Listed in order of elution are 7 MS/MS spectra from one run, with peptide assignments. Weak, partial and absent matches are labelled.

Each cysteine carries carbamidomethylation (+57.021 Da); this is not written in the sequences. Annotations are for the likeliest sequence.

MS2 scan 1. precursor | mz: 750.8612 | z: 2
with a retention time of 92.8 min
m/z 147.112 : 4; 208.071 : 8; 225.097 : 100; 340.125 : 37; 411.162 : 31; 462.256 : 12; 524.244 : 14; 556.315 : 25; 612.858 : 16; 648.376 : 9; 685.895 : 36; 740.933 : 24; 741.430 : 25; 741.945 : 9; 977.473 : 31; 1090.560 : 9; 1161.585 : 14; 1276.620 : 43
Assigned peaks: 147.11 y(1), 462.26 y(4), 977.47 y(9), 1090.56 y(10), 1161.59 y(11), 1276.62 y(12), 225.10 b(2), 340.13 b(3), 411.16 b(4), 524.24 b(5)
Interpretation: SHDALSEN(deam)ALSVEK, 80%

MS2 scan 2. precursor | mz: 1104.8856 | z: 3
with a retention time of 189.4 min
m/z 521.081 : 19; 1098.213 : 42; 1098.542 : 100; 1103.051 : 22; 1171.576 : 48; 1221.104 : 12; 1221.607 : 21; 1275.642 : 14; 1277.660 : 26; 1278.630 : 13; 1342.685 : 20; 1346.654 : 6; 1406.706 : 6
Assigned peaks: 1275.64 y(11), 1346.65 y(12), 1103.05 y(20) 2+, 1171.58 y(21) 2+, 1221.10 y(22) 2+, 1277.66 y(23) 2+, 1098.21 precursor-H2O 3+, 1098.54 precursor-NH3 3+, 1221.61 y(22) 2+ M+1
Interpretation: EALDAQELVHSTRVDTQAAGSMDQVIEQIR at M+2, 60%

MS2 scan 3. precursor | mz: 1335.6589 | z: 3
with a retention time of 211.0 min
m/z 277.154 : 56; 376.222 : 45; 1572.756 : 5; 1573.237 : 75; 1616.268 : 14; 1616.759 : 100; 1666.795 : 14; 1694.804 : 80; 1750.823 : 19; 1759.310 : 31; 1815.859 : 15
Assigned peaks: 1573.24 y(28) 2+, 1616.76 y(29) 2+, 1694.80 y(31) 2+, 277.15 b(2), 376.22 b(3)
Interpretation: YLVLQGVSPAQLELVSYGEERPVATGN(deam)DEQSWAQNR, 20% / YLVLQGVSPAQLELVSYGEERPVATGNDEQSWAQN(deam)R, 20% / YLVLQGVSPAQLELVSYGEERPVATGNDEQSWAQ(deam)NR, 5% / YLVLQGVSPAQ(deam)LELVSYGEERPVATGNDEQSWAQNR, 5%
The fragments leave the site open.

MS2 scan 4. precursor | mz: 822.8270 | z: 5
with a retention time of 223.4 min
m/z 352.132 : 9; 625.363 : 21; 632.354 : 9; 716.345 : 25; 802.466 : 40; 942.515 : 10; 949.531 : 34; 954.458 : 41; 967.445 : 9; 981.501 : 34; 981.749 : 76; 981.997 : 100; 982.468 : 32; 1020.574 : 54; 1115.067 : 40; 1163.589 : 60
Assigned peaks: 632.35 y(6), 802.47 y(8), 949.53 y(9), 1020.57 y(10), 967.45 b(17) 2+, 954.46 b(26) 3+
Interpretation: ALDADVEHMSVERHDEVLAATSHLPHLLAFGLVDSLAK at M+3, 30% / ELGADVEHMSVERHDEVLAATSHLPHLLAFGLVDSLAK at M+3, 25%
The evidence is split between these peptides.

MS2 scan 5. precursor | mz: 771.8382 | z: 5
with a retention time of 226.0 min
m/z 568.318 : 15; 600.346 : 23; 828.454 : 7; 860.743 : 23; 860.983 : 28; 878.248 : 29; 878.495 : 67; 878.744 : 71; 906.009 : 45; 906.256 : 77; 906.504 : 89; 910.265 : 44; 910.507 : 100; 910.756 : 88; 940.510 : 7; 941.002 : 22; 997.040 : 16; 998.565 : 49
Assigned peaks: 600.35 y(5), 828.45 y(7), 998.57 y(9), 568.32 y(10) 2+, 940.51 y(17) 2+, 997.04 y(18) 2+, 906.50 b(25) 3+
Interpretation: TLQASIFGVEKKPLPHLLATTNMILHGIEVPSQIR at M+3, 55%

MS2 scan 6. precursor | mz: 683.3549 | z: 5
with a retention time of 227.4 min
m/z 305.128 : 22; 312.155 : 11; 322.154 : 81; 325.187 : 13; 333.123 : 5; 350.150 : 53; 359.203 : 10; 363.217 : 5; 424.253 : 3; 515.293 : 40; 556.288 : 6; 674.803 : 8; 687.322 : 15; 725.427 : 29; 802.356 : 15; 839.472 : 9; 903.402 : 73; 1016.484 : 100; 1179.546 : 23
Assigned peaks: 359.20 y(3), 515.29 y(5), 725.43 y(7), 363.22 y(7) 2+, 839.47 y(8), 325.19 b(4)-H2O, 424.25 b(5)-H2O, 312.16 int. PVD
Interpretation: GVVSVIMPVEDMPHDANGTPVDVVLNPLGVPSR at M+2, 50% / GVVSVIMPVEDMPHDAN(deam)GTPVDVVLNPLGVPSR at M+1, 10%
The 1 Da shift has two readings: isotope or deamidation.

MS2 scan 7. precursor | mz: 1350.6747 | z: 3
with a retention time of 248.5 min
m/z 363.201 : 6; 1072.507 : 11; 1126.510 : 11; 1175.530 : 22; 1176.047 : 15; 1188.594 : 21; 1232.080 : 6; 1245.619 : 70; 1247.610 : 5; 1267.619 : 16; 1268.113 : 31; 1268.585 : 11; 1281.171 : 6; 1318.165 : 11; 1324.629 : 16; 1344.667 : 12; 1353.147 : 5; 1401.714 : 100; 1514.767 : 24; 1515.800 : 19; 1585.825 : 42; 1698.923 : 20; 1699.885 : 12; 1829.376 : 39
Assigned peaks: 1188.59 y(11), 1245.62 y(12), 1344.67 y(13), 1401.71 y(14), 1585.83 y(16), 1698.92 y(17), 1514.77 y(30) 2+, 1829.38 y(36) 2+, 1175.53 b(23) 2+, 1232.08 b(24) 2+, 1267.62 b(25) 2+, 1268.11 b(25) 2+ M+1
Interpretation: GVAYPDTCVGTDSHTPHVDALGVIAIGVGGLEAENVMLGR at M+2, 60%

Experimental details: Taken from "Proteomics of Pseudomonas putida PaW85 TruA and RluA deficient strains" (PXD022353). The biological material was derived from Pseudomonas putida KT2440. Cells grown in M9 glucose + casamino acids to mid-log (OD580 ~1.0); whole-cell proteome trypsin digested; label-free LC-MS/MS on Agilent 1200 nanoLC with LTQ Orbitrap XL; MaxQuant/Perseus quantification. Sample conditions: strain: PaW85 (KT2440 isogenic); material: whole cells; genotype: rluA deletion; medium: M9 glucose + casamino acids; time: mid-log phase. Protein digestion was performed with trypsin. Tandem mass spectra were obtained on LTQ Orbitrap XL.